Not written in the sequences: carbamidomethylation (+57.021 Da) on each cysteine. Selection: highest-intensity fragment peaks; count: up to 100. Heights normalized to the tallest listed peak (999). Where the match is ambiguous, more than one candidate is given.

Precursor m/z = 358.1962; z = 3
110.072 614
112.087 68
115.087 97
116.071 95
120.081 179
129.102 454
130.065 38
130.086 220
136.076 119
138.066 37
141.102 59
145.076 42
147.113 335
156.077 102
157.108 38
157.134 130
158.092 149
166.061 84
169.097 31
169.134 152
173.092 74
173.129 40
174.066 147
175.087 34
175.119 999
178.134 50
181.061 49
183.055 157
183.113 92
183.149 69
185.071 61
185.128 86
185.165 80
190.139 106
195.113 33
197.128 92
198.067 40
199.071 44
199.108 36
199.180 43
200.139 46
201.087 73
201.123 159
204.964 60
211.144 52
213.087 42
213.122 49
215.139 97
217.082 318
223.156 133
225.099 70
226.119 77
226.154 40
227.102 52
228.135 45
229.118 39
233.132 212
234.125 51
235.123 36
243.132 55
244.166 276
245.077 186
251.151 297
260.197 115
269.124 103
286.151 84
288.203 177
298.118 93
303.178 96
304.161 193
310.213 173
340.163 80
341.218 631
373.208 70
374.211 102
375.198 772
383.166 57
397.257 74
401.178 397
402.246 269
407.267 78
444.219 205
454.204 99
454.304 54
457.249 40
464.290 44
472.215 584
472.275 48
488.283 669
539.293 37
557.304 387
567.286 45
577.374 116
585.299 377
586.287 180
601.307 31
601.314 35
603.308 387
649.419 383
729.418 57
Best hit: ERDALLAER
Match probability: 99%
Formula: C44H77N15O16 | Explained intensity: 34% | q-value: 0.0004
Ion assignments:
112.087	immonium R-17
157.108	y1-18
158.092	y1-17
175.119	y1
269.124	b2-17
286.151	b2
304.161	y2
375.198	y3
383.166	b3-18
401.178	b3
444.219	a4
454.204	b4-18
472.215	b4
488.283	y4
557.304	a5
567.286	b5-18
585.299	b5

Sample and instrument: The study covers Spodoptera frugiperda and Trichoplusia ni. Conditions of this sample: strain: Sf21; material: cells; extract: tryptic peptides, high pH reversed-phase prefractionated; method: MaxQuant Andromeda peak list, HCD FTMS. Digest: trypsin. Charge deconvolution was applied to those fragments whose charge was readable.